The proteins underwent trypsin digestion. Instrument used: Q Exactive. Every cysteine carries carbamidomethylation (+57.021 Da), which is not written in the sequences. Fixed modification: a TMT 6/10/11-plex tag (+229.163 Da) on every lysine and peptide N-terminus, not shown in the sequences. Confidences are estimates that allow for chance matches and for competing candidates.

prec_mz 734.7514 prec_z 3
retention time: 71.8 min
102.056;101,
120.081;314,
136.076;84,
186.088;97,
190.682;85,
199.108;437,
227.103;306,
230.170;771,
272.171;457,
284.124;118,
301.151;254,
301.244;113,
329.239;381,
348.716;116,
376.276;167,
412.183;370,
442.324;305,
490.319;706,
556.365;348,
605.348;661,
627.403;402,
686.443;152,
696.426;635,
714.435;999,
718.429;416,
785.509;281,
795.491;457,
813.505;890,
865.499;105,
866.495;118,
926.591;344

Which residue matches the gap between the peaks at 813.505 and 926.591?
The observed gap, 113.086, agrees with the residue mass of leucine or isoleucine (L/I), 113.084.

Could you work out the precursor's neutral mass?
2201.232 Da, i.e. (m/z − 1.00728) × 3.

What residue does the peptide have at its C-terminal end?
That is lysine (K).

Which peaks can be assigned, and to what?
[(376.28, "y1"), (490.32, "y2"), (605.35, "y3"), (718.43, "y4"), (865.50, "y5"), (329.24, "b1"), (442.32, "b2"), (556.37, "b3"), (627.40, "b4"), (714.44, "b5"), (813.51, "b6"), (926.59, "b7"), (696.43, "b5-H2O"), (795.49, "b6-H2O"), (301.24, "a1"), (686.44, "a5"), (785.51, "a6"), (186.09, "int(NA)"), (199.11, "int(PE-CO)"), (227.10, "int(PE)"), (284.12, "int(PEG)"), (412.18, "int(PEGQ)"), (102.06, "Imm-E"), (120.08, "Imm-F"), (230.17, "whole tag")]

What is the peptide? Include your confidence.
VLNASVIPEGQFIDNK
Chance of being right: 0.99
Competing matches: -

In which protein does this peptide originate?
Myosin heavy chain, fast skeletal muscle (zgc:66156, A0AB32TF38), residues 727 to 742; it is shared, with other genes numbering 10.

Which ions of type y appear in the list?
y1, y2, y3, y4 and y5.